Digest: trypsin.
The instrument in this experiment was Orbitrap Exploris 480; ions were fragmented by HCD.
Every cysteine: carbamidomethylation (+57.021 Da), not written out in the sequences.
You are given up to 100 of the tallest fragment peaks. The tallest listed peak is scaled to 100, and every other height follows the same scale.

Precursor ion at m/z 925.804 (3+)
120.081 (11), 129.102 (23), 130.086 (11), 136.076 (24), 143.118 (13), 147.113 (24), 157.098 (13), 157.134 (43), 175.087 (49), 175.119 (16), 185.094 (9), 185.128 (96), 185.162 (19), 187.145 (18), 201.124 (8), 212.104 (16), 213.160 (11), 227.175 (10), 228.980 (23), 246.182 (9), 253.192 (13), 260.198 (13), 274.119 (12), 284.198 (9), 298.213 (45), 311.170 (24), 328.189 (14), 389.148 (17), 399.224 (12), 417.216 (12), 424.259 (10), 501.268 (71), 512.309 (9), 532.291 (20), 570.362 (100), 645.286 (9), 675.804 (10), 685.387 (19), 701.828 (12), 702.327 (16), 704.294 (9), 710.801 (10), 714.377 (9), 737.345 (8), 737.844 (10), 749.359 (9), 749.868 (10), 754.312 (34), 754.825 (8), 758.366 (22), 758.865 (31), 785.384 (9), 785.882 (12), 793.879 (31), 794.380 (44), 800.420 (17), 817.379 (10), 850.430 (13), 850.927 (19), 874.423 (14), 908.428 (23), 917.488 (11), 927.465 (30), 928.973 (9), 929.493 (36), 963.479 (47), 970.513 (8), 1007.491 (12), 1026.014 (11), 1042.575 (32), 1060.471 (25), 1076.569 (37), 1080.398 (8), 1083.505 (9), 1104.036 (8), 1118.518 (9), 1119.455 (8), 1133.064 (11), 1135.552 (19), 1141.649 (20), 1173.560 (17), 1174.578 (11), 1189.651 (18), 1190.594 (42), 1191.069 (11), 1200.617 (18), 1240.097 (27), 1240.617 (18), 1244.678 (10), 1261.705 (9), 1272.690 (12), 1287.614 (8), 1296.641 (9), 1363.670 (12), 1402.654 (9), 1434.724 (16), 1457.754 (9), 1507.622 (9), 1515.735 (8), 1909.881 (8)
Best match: IAIVDVDGHHGDGTQALLYDDPNVLK
Conf.: strong
Modifications: none; Formula: C122H191N33O41; Share of listed intensity explained: 43%; Cleavages seen: 12 of 25; Residues the ladder does not order: I1-A2, V4-D5, V6-Q15, P22-V24
Labelled peaks: y1 (147.113), y2 (260.198), y5 (570.362), y6 (685.387), y7 (800.420), y8 (963.479), y9 (1076.569), y10 (1189.651), b2 (185.128), b3 (298.213), b5 (512.309), b15 (1515.735), b15(2+) (758.366), b16(2+) (793.879), b17(2+) (850.430), y1-H2O (129.102), y1-NH3 (130.086), y16-H2O(2+) (850.927), y24-NH3(2+) (1287.614), b15-H2O(2+) (749.359), b16-NH3(2+) (785.384), a2 (157.134), internal AIV (284.198), internal PNV (311.170), internal IVD (328.189), internal AIVD (399.224), internal PNVL (424.259), Y immonium (136.076), b15-H2O(2+)+i (749.868), b15(2+)+i (758.865), b16-NH3(2+)+i (785.882), b16(2+)+i (794.380)